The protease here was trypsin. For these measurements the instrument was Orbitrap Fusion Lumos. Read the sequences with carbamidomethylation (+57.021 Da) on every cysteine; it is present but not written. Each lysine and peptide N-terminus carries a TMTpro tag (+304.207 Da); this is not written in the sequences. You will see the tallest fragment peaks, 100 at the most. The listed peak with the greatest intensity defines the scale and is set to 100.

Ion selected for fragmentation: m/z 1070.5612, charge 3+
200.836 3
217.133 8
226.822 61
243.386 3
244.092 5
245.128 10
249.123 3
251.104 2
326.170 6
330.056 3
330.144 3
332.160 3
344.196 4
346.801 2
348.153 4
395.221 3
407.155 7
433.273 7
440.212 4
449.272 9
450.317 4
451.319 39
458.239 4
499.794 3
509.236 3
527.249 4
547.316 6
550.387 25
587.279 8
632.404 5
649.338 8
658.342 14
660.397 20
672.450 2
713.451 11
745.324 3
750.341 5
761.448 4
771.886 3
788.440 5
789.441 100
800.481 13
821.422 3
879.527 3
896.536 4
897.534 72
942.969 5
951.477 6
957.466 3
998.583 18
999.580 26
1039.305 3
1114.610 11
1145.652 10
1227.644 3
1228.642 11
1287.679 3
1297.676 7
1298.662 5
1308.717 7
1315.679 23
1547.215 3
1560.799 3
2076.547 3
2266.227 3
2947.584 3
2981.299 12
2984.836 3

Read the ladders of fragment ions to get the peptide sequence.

The precursor ion (m/z 1070.5612, charge 3+) has a neutral mass of 3208.662 Da.

The y-ion series, read from the C-terminus, with a start of 19.018 (water plus a proton):
y1 451.319: +432.301 = K(+304.21)
y2 550.387: +99.068 = V
y3 713.451: +163.064 = Y
y4 800.481: +87.030 = S
y5 897.534: +97.053 = P
y6 998.583: +101.049 = T
y7 1145.652: +147.069 = F
y8 1308.717: +163.065 = Y
Difference between MH+ and the last y ion: 1900.95 = residues not identified by this step

Take a proton (1.007) as the start and read the b series from the N-terminus:
b1 433.273: +432.266 = Q with the terminal +304.21
b2 547.316: +114.043 = N
b3 660.397: +113.081 = L/I
b4 789.441: +129.044 = E
b6 999.580: +210.139 = maybe L/I + P; order not shown
b7 1114.610: +115.030 = D
b8 1228.642: +114.032 = N
b9 1315.679: +87.037 = S

Given the precursor mass, the b ion at 1315.679 and the y ion at 1308.717 break bonds that are 586.28 apart: residues not identified by this step

Result: QNLE[gap 210.139]DNS[gap 586.28]YFTPSYVK, incomplete where a mass is shown. Leu and Ile weigh the same, so both are written L.

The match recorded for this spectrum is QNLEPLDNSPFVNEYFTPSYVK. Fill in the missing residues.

210.139: PL, 210.137 by calculation
586.28: PFVNE, 586.275 by calculation
Its calculated mass is 3208.658 Da, and the precursor gives 3208.662.

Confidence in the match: firm
Labelled peaks:
451.319  y1
550.387  y2
713.451  y3
800.481  y4
897.534  y5
449.272  y5(2+)
998.583  y6
499.794  y6(2+)
1145.652  y7
1308.717  y8
433.273  b1
547.316  b2
660.397  b3
789.441  b4
999.580  b6
1114.610  b7
1228.642  b8
1315.679  b9
879.527  y5-H2O
1297.676  b9-H2O
1298.662  b9-NH3
632.404  a3
761.448  a4
1287.679  a9
217.133  internal PF-CO
244.092  internal NE
245.128  internal PF
249.123  internal FT
251.104  internal SY
326.170  internal PLD
330.144  internal PSY-H2O
332.160  internal SPF
344.196  internal PFV
348.153  internal PSY
407.155  internal NEY
440.212  internal PLDN
458.239  internal PFVN
509.236  internal YFTP
527.249  internal PLDNS
587.279  internal PFVNE
750.341  internal PFVNEY